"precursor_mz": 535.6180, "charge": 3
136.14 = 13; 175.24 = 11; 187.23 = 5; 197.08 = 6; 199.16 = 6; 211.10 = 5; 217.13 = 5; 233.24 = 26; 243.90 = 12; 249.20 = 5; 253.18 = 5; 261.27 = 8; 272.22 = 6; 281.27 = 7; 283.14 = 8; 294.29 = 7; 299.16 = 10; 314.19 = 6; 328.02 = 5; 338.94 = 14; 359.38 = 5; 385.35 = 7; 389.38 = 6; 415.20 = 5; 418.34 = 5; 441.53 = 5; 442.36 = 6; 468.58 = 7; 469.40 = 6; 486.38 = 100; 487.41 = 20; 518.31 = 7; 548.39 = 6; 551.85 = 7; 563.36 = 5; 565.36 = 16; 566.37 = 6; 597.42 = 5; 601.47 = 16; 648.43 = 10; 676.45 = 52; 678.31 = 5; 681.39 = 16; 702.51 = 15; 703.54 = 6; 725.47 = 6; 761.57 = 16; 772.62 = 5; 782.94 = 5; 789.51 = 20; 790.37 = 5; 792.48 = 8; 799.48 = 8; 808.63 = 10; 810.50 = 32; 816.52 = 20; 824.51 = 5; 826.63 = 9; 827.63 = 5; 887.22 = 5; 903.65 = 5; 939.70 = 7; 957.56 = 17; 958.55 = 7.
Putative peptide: IRDYQLNTDPTLR
ID confidence: 0.99
PTMs: none; Error: +0.2 ppm; Intensity explained: 51%; Species: Deinococcus radiodurans; Observed mass: 1603.832 Da; Stretches of unproven order: I1-D3, T11-L12
Ions assigned: 175.24 = y1+, 389.38 = y3+, 486.38 = y4+, 243.90 = y4++, 601.47 = y5+, 702.51 = y6+, 816.52 = y7+, 385.35 = b3+, 548.39 = b4+, 676.45 = b5+, 338.94 = b5++, 789.51 = b6+, 903.65 = b7+, 799.48 = y7-NH3+, 648.43 = a5+, 761.57 = a6+, 136.14 = immonium Y, 487.41 = y4+ isotope, 703.54 = y6+ isotope, 790.37 = b6+ isotope

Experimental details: The protease here was trypsin. Method used for fragmentation: HCD. Low-resolution MS/MS; allow 0.5 m/z on fragment masses.